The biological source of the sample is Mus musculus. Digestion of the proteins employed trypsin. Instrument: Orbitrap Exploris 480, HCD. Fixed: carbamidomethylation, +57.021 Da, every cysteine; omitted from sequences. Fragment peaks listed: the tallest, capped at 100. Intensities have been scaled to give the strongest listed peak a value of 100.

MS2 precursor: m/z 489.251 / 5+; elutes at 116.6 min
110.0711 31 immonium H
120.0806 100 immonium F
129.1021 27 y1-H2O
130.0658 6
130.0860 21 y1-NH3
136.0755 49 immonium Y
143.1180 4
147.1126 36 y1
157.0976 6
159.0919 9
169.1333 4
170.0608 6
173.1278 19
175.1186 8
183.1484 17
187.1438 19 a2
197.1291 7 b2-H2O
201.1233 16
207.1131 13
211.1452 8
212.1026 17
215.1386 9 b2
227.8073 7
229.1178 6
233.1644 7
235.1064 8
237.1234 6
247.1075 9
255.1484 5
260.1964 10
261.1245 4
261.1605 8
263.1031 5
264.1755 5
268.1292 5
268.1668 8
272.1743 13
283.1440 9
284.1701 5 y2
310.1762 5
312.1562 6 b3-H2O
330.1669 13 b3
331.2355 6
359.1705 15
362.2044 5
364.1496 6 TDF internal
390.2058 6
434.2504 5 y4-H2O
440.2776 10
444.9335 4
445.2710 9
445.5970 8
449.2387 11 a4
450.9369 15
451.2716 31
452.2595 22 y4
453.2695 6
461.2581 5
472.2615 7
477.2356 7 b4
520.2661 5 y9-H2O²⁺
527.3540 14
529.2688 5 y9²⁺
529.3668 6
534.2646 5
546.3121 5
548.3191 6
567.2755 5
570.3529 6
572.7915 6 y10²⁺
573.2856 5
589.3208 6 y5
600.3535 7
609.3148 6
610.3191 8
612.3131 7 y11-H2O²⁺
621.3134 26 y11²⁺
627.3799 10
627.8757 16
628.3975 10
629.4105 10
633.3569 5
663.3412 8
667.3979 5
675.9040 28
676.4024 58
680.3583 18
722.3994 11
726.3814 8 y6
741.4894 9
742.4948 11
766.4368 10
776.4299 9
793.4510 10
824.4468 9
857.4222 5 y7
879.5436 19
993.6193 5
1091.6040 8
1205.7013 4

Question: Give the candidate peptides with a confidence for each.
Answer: LTDFLSFYTLPSTVMHHPAHK
Certainty: 0.99
Looks chimeric with: IPNFLHLTPVAIK (3+, m/z 488.30): b2 at 211.15 | y2 at 260.20 | y3 at 331.24 | y5 at 527.35 | b6 at 722.40 | y7 at 741.49